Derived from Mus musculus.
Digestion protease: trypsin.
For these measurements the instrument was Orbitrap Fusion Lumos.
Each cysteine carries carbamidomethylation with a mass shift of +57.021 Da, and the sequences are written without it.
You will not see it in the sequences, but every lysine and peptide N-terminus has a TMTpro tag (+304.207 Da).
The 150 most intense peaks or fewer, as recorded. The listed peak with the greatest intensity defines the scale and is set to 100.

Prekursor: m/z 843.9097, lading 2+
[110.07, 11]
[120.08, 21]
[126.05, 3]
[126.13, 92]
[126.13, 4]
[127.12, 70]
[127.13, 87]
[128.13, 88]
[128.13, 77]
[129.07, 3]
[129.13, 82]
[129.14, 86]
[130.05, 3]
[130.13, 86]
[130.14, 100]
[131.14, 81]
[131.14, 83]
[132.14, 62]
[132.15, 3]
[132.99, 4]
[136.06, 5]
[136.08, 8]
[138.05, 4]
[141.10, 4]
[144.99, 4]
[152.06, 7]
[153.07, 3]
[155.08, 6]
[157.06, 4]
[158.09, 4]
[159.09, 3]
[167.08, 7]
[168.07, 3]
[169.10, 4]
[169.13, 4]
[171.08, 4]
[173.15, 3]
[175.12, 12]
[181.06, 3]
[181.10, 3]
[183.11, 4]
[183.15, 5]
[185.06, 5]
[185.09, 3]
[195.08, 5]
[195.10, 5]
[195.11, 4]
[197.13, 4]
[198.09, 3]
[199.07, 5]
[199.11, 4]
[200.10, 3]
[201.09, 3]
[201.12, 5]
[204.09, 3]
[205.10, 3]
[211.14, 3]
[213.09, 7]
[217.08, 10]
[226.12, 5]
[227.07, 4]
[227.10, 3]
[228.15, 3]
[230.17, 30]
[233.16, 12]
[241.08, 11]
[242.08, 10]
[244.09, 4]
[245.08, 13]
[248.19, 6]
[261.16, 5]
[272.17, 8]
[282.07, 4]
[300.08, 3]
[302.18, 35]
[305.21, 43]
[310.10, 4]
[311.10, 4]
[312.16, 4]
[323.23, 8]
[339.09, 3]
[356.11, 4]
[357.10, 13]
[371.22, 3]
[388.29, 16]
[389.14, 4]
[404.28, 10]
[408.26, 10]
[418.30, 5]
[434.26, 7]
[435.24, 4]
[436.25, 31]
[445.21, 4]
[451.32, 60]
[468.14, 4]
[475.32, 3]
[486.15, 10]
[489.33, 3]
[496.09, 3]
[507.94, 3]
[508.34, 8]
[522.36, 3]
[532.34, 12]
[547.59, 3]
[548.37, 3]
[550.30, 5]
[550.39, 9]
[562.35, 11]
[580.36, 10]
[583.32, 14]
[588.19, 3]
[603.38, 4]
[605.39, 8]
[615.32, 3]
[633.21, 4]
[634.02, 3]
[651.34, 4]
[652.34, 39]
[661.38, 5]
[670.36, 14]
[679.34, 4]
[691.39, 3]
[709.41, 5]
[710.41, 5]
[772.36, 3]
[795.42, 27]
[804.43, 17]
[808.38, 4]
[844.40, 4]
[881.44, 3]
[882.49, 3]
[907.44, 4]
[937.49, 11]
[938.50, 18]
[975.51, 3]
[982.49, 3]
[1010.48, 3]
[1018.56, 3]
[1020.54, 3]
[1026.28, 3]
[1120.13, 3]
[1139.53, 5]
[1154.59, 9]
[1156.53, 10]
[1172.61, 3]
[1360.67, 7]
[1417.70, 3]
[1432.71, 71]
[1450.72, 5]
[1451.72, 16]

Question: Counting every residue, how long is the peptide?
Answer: A total of 8 residues.

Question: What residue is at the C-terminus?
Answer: K, that is, lysine.

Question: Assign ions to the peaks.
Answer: 451.32 = y_1+; 580.36 = y_2+; 709.41 = y_3+; 937.49 = y_5+; 436.25 = b_1+; 583.32 = b_2+; 562.35 = y_2-H2O+; 691.39 = y_3-H2O+; 652.34 = b_3-H3PO4+; 408.26 = a_1+; 120.08 = imm(F); 305.21 = tag ion; 126.13 = reporter; 126.13 = reporter; 127.12 = reporter; 127.13 = reporter; 128.13 = reporter; 128.13 = reporter; 129.13 = reporter; 129.14 = reporter; 130.13 = reporter; 130.14 = reporter; 131.14 = reporter; 131.14 = reporter; 132.14 = reporter; 132.15 = reporter

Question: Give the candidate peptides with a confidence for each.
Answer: MFS[+79.9663]PMEEK, 99%